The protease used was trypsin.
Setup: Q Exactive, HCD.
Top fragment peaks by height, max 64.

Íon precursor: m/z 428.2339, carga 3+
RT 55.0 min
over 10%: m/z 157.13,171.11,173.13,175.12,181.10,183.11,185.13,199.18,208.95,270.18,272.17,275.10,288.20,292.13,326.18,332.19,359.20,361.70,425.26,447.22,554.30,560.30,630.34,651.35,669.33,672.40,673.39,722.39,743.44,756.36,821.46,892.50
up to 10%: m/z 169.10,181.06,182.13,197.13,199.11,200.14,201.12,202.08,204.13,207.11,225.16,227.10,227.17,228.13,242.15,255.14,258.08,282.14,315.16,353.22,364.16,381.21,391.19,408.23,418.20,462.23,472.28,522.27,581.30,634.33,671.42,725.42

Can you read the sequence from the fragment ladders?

The precursor sits at m/z 428.2339 with charge 3+, so the neutral mass is 1281.680 Da.

y-ion series, C-terminus onward, starting at 19.018 (water plus a proton):
y1 175.12: +156.10 = R
y2 288.20: +113.08 = L/I
y3 425.26: +137.06 = H
y4 554.30: +129.04 = E
y5 651.35: +97.05 = P
y6 722.39: +71.04 = A
y7 821.46: +99.07 = V
y8 892.50: +71.04 = A
From the last y ion up to MH+: 390.19 = a gap (residues unknown)

In the b series, reading runs from the N-terminus and begins at a proton (1.007):
b2 292.13: +291.12 = a gap, perhaps Q + Y
b3 391.19: +99.06 = V
b4 462.23: +71.04 = A

Reading, N- to C-terminus: [291.12]VAVAPEHLR (unresolved stretches are given as masses). L = Leu or Ile.

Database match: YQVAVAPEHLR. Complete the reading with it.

The gap of 291.12 is YQ, calculated 291.122.
Whole peptide: calculated 1281.683 Da, measured 1281.680.

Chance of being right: 99%
Peaks accounted for:
y1 175.12
int AVA 242.15
int VAV 270.18
b2-NH3 275.10
y2 288.20
b2 292.13
y5^2 326.18
y6^2 361.70
int PEH 364.16
b3 391.19
y3-NH3 408.23
y3 425.26
b4 462.23
y4 554.30
y5-NH3 634.33
y5 651.35
y6 722.39
y7 821.46
y8 892.50